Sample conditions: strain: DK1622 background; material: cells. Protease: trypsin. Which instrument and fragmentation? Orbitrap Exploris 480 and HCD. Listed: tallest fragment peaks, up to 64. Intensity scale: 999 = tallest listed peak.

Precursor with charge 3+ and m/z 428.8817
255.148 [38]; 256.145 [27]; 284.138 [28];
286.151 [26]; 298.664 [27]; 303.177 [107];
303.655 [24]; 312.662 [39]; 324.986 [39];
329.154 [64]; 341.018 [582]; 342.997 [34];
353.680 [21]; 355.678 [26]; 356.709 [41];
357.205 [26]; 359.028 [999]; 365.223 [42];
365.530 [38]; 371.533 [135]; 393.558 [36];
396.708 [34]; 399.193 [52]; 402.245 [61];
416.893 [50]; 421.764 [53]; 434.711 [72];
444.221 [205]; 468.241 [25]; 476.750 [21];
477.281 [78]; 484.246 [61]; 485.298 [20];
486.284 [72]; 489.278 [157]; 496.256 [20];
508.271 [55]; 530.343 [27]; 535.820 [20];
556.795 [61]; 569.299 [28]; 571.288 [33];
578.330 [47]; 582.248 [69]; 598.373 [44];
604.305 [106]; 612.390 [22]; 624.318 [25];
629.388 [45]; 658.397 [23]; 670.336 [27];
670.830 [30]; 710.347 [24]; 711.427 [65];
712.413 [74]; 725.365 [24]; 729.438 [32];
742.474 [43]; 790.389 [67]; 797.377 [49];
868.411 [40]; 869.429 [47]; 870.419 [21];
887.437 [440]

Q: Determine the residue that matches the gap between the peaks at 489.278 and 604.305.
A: For a gap of 115.027, the match is aspartate (D), with residue mass 115.027.

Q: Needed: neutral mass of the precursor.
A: M = (m/z − 1.00728) × 3 = 1283.623 Da.

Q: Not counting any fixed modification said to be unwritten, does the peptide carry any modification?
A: No, there is none to report.

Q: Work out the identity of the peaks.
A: 303.177 (y2 +QR), 402.245 (y3 +V), 489.278 (y4 +S), 604.305 (y5 +D), 790.389 (y6 +W), 887.437 (y7 +P), 444.221 (y7++), 508.271 (y8++ +K), 556.795 (y9++ +P), 371.533 (y9+++), 286.151 (y2-NH3), 869.429 (y7-H2O), 870.419 (y7-NH3), 624.318 (internal-PKPWD)

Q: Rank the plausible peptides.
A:
1. GDPKPWDSVQR, secure